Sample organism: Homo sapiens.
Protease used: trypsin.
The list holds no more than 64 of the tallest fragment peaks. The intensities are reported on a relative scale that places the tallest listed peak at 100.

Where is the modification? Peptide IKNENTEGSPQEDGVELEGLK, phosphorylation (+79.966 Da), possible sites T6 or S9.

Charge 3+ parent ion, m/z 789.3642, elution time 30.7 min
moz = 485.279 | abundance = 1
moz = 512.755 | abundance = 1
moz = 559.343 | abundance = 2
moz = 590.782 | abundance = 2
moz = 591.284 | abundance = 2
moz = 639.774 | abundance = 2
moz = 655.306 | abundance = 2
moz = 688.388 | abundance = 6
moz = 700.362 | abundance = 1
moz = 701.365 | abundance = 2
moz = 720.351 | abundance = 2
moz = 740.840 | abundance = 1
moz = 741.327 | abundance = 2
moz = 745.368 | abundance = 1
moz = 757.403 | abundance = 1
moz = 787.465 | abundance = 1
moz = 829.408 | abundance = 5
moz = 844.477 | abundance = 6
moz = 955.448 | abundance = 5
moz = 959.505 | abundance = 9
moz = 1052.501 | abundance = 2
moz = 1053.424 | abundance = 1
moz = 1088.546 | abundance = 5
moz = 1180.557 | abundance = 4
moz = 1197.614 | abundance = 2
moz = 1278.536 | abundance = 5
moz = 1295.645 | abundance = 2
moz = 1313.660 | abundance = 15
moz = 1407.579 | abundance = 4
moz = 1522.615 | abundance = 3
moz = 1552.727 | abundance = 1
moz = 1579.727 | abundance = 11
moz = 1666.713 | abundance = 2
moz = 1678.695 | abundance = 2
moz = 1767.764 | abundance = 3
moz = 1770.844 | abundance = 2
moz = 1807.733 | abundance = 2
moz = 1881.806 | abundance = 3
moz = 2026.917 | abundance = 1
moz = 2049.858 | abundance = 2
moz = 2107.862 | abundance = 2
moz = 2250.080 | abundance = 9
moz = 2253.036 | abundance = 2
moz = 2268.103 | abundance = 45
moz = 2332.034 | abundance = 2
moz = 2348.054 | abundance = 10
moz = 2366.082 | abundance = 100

It is on S9, making the peptide IKNENTEGS[Phospho]PQEDGVELEGLK. Evidence: b6 at 700.362, b7 at 829.408 and y15 at 1666.713. Fits S9. Does not fit T6.

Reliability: 99%
What each peak is:
prec	2366.082
y12	1313.660
y9	959.505
y6	688.388
y8	844.477
y10	1088.546
b7	829.408
b9-H3PO4	955.448
b11	1278.536
b11-H3PO4	1180.557
b12	1407.579
y16	1767.764
b13	1522.615
y17	1881.806
y15	1666.713
b15	1678.695
b11-H3PO4^2 isotope	591.284
b11-H3PO4^2	590.782
b10-H3PO4	1052.501
y14-H3PO4^2	720.351
b11^2	639.774
y19-NH3	2107.862
b18	2049.858
b16	1807.733
y5	559.343
b12-H3PO4^2	655.306
y12-H2O	1295.645
b14-H3PO4^2	741.327
y7	787.465
b6	700.362
b9	1053.424
y19-H3PO4	2026.917
y13^2	740.840
b4	485.279